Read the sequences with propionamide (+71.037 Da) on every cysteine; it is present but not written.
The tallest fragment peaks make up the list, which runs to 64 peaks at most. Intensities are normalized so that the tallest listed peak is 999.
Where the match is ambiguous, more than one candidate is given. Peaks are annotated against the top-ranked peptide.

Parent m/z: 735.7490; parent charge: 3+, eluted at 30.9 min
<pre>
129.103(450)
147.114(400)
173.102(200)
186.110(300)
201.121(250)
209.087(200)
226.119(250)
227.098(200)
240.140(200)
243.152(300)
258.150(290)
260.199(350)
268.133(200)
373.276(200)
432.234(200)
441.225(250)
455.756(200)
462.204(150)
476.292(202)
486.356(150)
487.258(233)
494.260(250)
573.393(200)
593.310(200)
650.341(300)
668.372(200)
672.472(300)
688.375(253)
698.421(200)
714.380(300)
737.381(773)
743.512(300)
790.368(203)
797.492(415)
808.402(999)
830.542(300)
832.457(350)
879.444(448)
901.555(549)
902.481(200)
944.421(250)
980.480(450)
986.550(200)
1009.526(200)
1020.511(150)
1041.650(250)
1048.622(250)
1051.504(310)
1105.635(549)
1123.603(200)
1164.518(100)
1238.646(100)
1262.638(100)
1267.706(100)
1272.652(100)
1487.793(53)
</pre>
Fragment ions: y1-H2O (129.103) | y1 (147.114) | b2-NH3 (226.119) | y2 (260.199) | y3 (373.276) | y4 (486.356) | y5 (573.393) | y6 (672.472) | b7 (698.421) | y7 (743.512) | b8 (797.492) | b17-NH3++ (808.402) | y8 (830.542) | y17++ (832.457) | y9 (901.555) | y10 (1048.622) | y11 (1105.635)
Peptide matches:
1. NKVTVVGVGM(ox)VGM(ox)ASAVSILLK: 0.99
Precursor mass error: -0.9 ppm; Intensity explained: 41%; Protein: L-lactate dehydrogenase (ldha, A0A8C4EFY2); Neutral mass: 2204.225 Da

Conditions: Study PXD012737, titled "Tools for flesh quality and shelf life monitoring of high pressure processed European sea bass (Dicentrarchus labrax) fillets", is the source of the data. Source species: Dicentrarchus labrax. The sample: run type: pooled QC. Proteolysis was carried out with trypsin. Analysis was carried out on TripleTOF 5600.